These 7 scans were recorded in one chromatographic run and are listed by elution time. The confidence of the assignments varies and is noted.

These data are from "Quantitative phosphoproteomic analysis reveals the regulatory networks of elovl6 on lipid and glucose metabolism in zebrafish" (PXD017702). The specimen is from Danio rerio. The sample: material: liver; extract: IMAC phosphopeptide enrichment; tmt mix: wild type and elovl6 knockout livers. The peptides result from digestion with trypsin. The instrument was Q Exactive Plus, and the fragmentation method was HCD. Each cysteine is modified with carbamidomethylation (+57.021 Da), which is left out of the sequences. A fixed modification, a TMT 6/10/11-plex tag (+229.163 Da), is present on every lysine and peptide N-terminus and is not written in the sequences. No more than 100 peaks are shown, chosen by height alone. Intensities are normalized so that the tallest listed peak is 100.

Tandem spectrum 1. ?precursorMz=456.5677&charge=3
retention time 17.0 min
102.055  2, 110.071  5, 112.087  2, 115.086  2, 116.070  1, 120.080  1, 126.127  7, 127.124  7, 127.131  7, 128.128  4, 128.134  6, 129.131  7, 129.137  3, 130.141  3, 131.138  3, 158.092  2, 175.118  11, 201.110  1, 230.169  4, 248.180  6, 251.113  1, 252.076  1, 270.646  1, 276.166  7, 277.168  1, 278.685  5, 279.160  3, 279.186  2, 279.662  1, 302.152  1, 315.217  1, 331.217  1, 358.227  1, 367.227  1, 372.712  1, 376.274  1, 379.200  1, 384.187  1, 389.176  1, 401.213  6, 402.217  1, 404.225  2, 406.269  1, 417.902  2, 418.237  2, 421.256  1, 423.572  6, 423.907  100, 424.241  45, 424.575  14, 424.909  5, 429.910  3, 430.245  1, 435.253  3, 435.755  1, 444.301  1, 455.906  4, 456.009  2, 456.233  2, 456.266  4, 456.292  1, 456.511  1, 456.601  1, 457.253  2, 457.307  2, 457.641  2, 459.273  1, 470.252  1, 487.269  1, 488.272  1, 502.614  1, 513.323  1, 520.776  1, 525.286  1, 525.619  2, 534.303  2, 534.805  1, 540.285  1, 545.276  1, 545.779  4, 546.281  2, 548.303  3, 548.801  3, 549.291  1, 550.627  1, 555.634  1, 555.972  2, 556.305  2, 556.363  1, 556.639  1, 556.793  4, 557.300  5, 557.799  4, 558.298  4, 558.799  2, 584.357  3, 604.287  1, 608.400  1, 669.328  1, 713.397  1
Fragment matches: 175.12 [y1 +R]; 401.21 [y3 +PE]; 201.11 [y3++]; 279.16 [y4++ +R]; 379.20 [y6++ +AE]; 331.22 [b1 +T]; 444.30 [b2 +L]; 158.09 [y1-NH3]; 384.19 [y3-NH3]; 540.29 [y4-NH3]; 270.65 [y4-NH3++]; 669.33 [y5-NH3]; 470.25 [y8-H3PO4++]; 513.32 [b3-H3PO4]; 584.36 [b4-H3PO4]; 713.40 [b5-H3PO4]; 435.25 [b6-H3PO4++]; 548.30 [b8-H3PO4++]; 423.91 [precursor-H3PO4+++]; 102.06 [imm(E)]; 112.09 [imm(R-NH3)]; 230.17 [whole tag]; 126.13 [reporter]; 127.12 [reporter]; 127.13 [reporter]; 128.13 [reporter]; 128.13 [reporter]; 129.13 [reporter]; 129.14 [reporter]; 130.14 [reporter]; 131.14 [reporter]; 279.66 [y4++ M+1]; 402.22 [y3 M+1]; 424.24 [precursor-H3PO4+++ M+1]; 424.58 [precursor-H3PO4+++ M+2]; 424.91 [precursor-H3PO4+++ M+3]; 435.76 [b6-H3PO4++ M+1]; 548.80 [b8-H3PO4++ M+1]
Match: TLS[Phospho]AERPER [99%]
Matched intensity: 69%
Bond coverage: 6 of 8

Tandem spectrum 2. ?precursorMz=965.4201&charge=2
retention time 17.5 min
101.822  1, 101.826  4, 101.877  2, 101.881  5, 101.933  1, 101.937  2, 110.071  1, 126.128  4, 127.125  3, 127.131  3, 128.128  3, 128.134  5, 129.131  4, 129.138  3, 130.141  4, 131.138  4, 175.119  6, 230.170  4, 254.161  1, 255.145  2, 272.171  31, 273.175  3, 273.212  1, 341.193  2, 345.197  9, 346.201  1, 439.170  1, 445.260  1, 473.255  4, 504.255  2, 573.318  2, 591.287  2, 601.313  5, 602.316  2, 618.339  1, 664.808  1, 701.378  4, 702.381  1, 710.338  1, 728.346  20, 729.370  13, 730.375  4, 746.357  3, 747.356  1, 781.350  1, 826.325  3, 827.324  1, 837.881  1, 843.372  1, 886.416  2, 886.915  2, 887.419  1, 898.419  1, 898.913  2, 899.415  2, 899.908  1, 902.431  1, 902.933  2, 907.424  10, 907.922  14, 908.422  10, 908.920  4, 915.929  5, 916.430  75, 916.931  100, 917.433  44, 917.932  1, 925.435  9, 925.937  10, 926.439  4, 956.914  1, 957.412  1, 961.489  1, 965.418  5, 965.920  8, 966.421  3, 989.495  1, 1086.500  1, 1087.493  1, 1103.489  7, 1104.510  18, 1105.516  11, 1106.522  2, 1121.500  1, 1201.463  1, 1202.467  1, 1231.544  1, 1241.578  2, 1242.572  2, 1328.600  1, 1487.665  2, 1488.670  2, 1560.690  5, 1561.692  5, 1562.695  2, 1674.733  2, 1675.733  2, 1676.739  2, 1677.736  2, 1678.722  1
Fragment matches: 175.12 [y1 +R]; 272.17 [y2 +P]; 439.17 [y3 +S[Phospho]]; 826.33 [y6 +HSY]; 1201.46 [y9 +PYD]; 345.20 [b1 +D]; 473.26 [b2 +Q]; 601.31 [b3 +Q]; 729.37 [b4 +Q]; 989.50 [b6 +PY]; 1104.51 [b7 +D]; 1241.58 [b8 +H]; 1328.60 [b9 +S]; 664.81 [b9++]; 254.16 [y2-H2O]; 255.15 [y2-NH3]; 341.19 [y3-H3PO4]; 504.26 [y4-H3PO4]; 591.29 [y5-H3PO4]; 728.35 [y6-H3PO4]; 843.37 [y7-H3PO4]; 1103.49 [y9-H3PO4]; 1231.54 [y10-H3PO4]; 1487.67 [y12-H3PO4]; 1086.50 [b7-H2O]; 1560.69 [b11-H3PO4]; 445.26 [a2]; 573.32 [a3]; 701.38 [a4]; 961.49 [a6]; 916.43 [precursor-H3PO4++]; 956.91 [precursor-NH3++]; 965.42 [precursor++]; 110.07 [imm(H)]; 230.17 [whole tag]; 126.13 [reporter]; 127.13 [reporter]; 127.13 [reporter]; 128.13 [reporter]; 128.13 [reporter]; 129.13 [reporter]; 129.14 [reporter]; 130.14 [reporter]; 131.14 [reporter]; 273.18 [y2 M+1]; 346.20 [b1 M+1]; 602.32 [b3 M+1]; 702.38 [a4 M+1]; 730.38 [b4 M+1]; 827.32 [y6 M+1]; 916.93 [precursor-H3PO4++ M+1]; 917.43 [precursor-H3PO4++ M+2]; 917.93 [precursor-H3PO4++ M+3]; 957.41 [precursor-NH3++ M+1]; 965.92 [precursor++ M+1]; 966.42 [precursor++ M+2]; 1105.52 [b7 M+1]; 1106.52 [b7 M+2]; 1202.47 [y9 M+1]; 1242.57 [b8 M+1]; 1488.67 [y12-H3PO4 M+1]; 1561.69 [b11-H3PO4 M+1]; 1562.70 [b11-H3PO4 M+2]
Match: DQQQPYDHSYS[Phospho]PR [99%]
Matched intensity: 80%
Bond coverage: 11 of 12

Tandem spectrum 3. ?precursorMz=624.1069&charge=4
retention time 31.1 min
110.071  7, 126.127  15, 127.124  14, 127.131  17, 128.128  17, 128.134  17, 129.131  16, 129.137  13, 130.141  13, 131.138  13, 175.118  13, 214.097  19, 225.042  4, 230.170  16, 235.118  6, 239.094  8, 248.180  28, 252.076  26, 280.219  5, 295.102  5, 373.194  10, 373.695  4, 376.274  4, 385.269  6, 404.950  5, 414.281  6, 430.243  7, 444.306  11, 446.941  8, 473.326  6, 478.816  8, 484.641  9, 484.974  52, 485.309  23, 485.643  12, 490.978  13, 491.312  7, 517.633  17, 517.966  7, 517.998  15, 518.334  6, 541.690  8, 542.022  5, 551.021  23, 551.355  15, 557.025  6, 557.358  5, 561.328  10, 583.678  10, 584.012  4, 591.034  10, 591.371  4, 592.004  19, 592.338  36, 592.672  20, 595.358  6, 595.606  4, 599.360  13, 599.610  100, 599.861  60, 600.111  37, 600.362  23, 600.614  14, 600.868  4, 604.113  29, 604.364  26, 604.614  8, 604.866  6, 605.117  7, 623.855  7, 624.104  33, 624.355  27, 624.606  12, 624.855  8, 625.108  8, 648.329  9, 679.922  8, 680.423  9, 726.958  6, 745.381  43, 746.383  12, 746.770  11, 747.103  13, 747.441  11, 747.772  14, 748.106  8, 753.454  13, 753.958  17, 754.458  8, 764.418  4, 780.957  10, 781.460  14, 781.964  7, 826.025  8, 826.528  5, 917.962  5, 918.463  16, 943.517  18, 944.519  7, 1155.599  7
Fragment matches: 175.12 [y1 +R]; 648.33 [y6]; 745.38 [y7 +P]; 373.19 [y7++]; 943.52 [y9 +VV]; 1155.60 [y11 +PD]; 446.94 [b5+++]; 517.63 [b7+++ +PD]; 583.68 [b9+++ +VV]; 385.27 [b3-H3PO4++]; 726.96 [b7-H3PO4++]; 826.03 [b9-H3PO4++]; 599.61 [precursor-H3PO4++++]; 624.10 [precursor++++]; 230.17 [whole tag]; 126.13 [reporter]; 127.12 [reporter]; 127.13 [reporter]; 128.13 [reporter]; 128.13 [reporter]; 129.13 [reporter]; 129.14 [reporter]; 130.14 [reporter]; 131.14 [reporter]; 373.70 [y7++ M+1]; 517.97 [b7+++ M+1]; 584.01 [b9+++ M+1]; 599.86 [precursor-H3PO4++++ M+1]; 600.11 [precursor-H3PO4++++ M+2]; 600.36 [precursor-H3PO4++++ M+3]; 624.36 [precursor++++ M+1]; 624.61 [precursor++++ M+2]; 624.86 [precursor++++ M+3]; 746.38 [y7 M+1]; 826.53 [b9-H3PO4++ M+1]; 944.52 [y9 M+1]
Match: KLS[Phospho]NKPDVVPSGVTER [99%]
Matched intensity: 46%
Bond coverage: 5 of 15

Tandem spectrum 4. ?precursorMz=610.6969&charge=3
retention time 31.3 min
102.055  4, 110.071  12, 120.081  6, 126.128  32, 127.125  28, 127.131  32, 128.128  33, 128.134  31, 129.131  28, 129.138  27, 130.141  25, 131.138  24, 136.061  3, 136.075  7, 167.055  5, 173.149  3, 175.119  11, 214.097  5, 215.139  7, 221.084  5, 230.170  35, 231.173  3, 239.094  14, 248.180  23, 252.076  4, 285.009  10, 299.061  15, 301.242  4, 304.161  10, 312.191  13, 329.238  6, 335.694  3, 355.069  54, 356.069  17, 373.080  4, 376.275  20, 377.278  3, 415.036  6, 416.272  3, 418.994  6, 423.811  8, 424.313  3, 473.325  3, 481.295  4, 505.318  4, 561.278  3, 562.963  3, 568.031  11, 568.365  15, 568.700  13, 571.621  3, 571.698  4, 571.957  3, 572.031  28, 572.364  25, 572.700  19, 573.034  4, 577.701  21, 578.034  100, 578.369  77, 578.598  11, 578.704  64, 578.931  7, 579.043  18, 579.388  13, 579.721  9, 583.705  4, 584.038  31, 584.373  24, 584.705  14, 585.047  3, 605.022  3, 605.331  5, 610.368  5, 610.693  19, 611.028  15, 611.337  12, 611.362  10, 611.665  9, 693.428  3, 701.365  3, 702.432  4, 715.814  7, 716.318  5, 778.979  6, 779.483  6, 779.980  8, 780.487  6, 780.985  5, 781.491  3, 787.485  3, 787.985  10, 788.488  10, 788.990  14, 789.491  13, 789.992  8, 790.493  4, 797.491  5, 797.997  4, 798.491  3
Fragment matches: 376.28 [y1 +K]; 423.81 [y3++ +LK]; 329.24 [b1 +V]; 416.27 [b2 +S]; 702.43 [y9-H3PO4++]; 301.24 [a1]; 578.03 [precursor-H3PO4+++]; 605.02 [precursor-NH3+++]; 610.69 [precursor+++]; 230.17 [whole tag]; 126.13 [reporter]; 127.13 [reporter]; 127.13 [reporter]; 128.13 [reporter]; 128.13 [reporter]; 129.13 [reporter]; 129.14 [reporter]; 130.14 [reporter]; 131.14 [reporter]; 231.17 [whole tag M+1]; 377.28 [y1 M+1]; 424.31 [y3++ M+1]; 578.37 [precursor-H3PO4+++ M+1]; 578.70 [precursor-H3PO4+++ M+2]; 579.04 [precursor-H3PO4+++ M+3]; 611.03 [precursor+++ M+1]; 611.36 [precursor+++ M+2]
Match: VSLSNSS[Phospho]LKK [55%]; alternatively VSLSNS[Phospho]SLKK [45%]
Same sequence; the site is what is uncertain.

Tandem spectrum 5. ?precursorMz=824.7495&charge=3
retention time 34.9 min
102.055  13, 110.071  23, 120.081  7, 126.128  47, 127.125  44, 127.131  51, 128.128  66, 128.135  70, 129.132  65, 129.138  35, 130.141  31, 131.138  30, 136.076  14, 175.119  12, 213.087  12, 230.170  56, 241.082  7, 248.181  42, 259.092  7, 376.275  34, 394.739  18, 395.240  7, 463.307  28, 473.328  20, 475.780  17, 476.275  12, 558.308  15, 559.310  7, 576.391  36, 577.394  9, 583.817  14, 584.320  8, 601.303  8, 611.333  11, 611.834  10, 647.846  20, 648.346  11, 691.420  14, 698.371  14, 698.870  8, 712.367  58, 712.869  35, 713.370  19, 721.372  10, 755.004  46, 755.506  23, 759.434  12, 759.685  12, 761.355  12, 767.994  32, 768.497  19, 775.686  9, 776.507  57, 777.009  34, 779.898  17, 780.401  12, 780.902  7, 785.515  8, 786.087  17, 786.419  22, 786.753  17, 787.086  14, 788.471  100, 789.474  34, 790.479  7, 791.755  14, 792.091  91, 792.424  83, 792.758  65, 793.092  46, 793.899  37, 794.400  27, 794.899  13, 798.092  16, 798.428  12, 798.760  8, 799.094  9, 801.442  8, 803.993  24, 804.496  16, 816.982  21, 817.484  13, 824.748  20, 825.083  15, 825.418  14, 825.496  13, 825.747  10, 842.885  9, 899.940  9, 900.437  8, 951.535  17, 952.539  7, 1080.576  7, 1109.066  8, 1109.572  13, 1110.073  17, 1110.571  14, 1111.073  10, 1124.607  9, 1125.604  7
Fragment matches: 376.28 [y1 +K]; 463.31 [y2 +S]; 576.39 [y3 +L]; 691.42 [y4 +D]; 788.47 [y5 +P]; 394.74 [y5++]; 951.54 [y6 +Y]; 476.28 [y6++]; 1080.58 [y7 +E]; 761.36 [b8++]; 842.89 [b9++ +Y]; 475.78 [b4-H3PO4++]; 583.82 [b6-H3PO4++]; 647.85 [b7-H3PO4++]; 712.37 [b8-H3PO4++]; 793.90 [b9-H3PO4++]; 899.94 [b11-H3PO4++]; 792.09 [precursor-H3PO4+++]; 824.75 [precursor+++]; 213.09 [int. PD]; 102.06 [imm(E)]; 136.08 [imm(Y)]; 230.17 [whole tag]; 126.13 [reporter]; 127.13 [reporter]; 127.13 [reporter]; 128.13 [reporter]; 128.14 [reporter]; 129.13 [reporter]; 129.14 [reporter]; 130.14 [reporter]; 131.14 [reporter]; 395.24 [y5++ M+1]; 577.39 [y3 M+1]; 584.32 [b6-H3PO4++ M+1]; 648.35 [b7-H3PO4++ M+1]; 712.87 [b8-H3PO4++ M+1]; 713.37 [b8-H3PO4++ M+2]; 789.47 [y5 M+1]; 790.48 [y5 M+2]; 792.42 [precursor-H3PO4+++ M+1]; 792.76 [precursor-H3PO4+++ M+2]; 793.09 [precursor-H3PO4+++ M+3]; 794.40 [b9-H3PO4++ M+1]; 794.90 [b9-H3PO4++ M+2]; 825.08 [precursor+++ M+1]; 825.42 [precursor+++ M+2]; 825.75 [precursor+++ M+3]; 900.44 [b11-H3PO4++ M+1]; 952.54 [y6 M+1]
Match: MKYS[Phospho]SEQEYPDLSK [65%]; alternatively MKYSS[Phospho]EQEYPDLSK [30%]
Same sequence; the site is what is uncertain.

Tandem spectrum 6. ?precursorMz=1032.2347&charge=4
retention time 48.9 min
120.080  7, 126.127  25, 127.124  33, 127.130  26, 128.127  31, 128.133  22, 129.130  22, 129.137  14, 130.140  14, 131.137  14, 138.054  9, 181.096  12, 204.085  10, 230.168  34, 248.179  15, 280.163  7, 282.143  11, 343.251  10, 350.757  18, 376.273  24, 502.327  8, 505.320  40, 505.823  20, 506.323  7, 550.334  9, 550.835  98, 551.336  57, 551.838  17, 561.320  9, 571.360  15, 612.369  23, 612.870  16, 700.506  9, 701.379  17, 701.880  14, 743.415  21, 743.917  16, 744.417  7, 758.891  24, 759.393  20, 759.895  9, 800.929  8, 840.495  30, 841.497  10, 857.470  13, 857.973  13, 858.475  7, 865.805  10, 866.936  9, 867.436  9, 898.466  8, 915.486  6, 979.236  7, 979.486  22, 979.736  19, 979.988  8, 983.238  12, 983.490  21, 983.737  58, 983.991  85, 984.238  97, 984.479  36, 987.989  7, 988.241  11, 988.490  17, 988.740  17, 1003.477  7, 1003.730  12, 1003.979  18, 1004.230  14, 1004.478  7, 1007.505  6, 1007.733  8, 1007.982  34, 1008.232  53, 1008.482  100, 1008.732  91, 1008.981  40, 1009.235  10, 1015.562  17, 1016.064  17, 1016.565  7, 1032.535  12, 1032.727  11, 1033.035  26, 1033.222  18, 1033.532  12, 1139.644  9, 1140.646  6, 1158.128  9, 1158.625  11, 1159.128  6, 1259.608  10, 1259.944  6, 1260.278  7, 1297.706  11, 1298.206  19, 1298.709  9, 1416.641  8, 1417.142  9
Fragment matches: 376.27 [y1 +K]; 612.37 [y6++]; 743.42 [y8++ +FD]; 800.93 [y9++ +D]; 857.47 [y10++ +L]; 343.25 [b1 +L]; 700.51 [b2 +K]; 350.76 [b2++]; 1007.73 [precursor-H3PO4++++]; 120.08 [imm(F)]; 230.17 [whole tag]; 126.13 [reporter]; 127.12 [reporter]; 127.13 [reporter]; 128.13 [reporter]; 128.13 [reporter]; 129.13 [reporter]; 129.14 [reporter]; 130.14 [reporter]; 131.14 [reporter]; 612.87 [y6++ M+1]; 743.92 [y8++ M+1]; 744.42 [y8++ M+2]; 857.97 [y10++ M+1]; 858.48 [y10++ M+2]; 1007.98 [precursor-H3PO4++++ M+1]; 1008.23 [precursor-H3PO4++++ M+2]; 1008.48 [precursor-H3PO4++++ M+3]
Match: LKPTSNGEDDFS[Phospho]GEDS[Phospho]DLDFDVDKFEK [85%]; alternatively LKPTS[Phospho]NGEDDFSGEDS[Phospho]DLDFDVDKFEK [5%]
Same sequence; the site is what is uncertain.
Matched intensity: 31%
Bond coverage: 7 of 26

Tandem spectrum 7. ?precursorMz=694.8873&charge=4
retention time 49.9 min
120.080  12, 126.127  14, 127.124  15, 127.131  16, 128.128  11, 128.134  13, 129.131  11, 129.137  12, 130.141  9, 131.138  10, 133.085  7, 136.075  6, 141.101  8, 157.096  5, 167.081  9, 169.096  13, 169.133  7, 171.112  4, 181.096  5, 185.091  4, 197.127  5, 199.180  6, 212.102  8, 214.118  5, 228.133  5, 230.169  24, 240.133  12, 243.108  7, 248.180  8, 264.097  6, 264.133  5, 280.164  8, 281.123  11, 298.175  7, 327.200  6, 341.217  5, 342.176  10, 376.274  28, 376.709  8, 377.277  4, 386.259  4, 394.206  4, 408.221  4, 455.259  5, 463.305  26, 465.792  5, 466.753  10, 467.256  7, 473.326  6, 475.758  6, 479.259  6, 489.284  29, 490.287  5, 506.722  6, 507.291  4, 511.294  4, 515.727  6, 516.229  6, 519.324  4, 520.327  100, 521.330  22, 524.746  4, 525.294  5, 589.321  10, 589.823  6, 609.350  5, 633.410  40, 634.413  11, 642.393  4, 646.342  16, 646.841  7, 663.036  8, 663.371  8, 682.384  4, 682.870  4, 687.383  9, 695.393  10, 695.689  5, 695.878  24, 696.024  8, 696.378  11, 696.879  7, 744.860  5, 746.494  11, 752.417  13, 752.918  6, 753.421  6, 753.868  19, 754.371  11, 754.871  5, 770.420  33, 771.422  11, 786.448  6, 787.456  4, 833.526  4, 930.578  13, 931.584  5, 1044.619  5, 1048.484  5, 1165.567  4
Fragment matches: 376.27 [y1 +K]; 463.31 [y2 +S]; 520.33 [y3 +G]; 633.41 [y4 +I]; 746.49 [y5 +L]; 833.53 [y6 +S]; 930.58 [y7 +P]; 465.79 [y7++]; 1044.62 [y8 +N]; 489.28 [b3 +SAT]; 687.38 [b5 +PT]; 1165.57 [b9]; 770.42 [b6-H3PO4]; 1048.48 [b8-H2O]; 157.10 [int. PS-CO]; 167.08 [int. PS-H2O]; 171.11 [int. IG]; 185.09 [int. PS]; 212.10 [int. NP]; 214.12 [int. NV]; 228.13 [int. VQ]; 243.11 [int. QN]; 280.16 [int. PTV-H2O]; 298.18 [int. PTV]; 327.20 [int. NVL]; 341.22 [int. LIN]; 342.18 [int. VQN]; 455.26 [int. QNVL]; 230.17 [whole tag]; 126.13 [reporter]; 127.12 [reporter]; 127.13 [reporter]; 128.13 [reporter]; 128.13 [reporter]; 129.13 [reporter]; 129.14 [reporter]; 130.14 [reporter]; 131.14 [reporter]; 377.28 [y1 M+1]; 490.29 [b3 M+1]; 521.33 [y3 M+1]; 634.41 [y4 M+1]; 771.42 [b6-H3PO4 M+1]; 931.58 [y7 M+1]
Match: SATPTT[Phospho]PTVQNVLINPSLIGSK [95%]
Matched intensity: 59%
Bond coverage: 11 of 21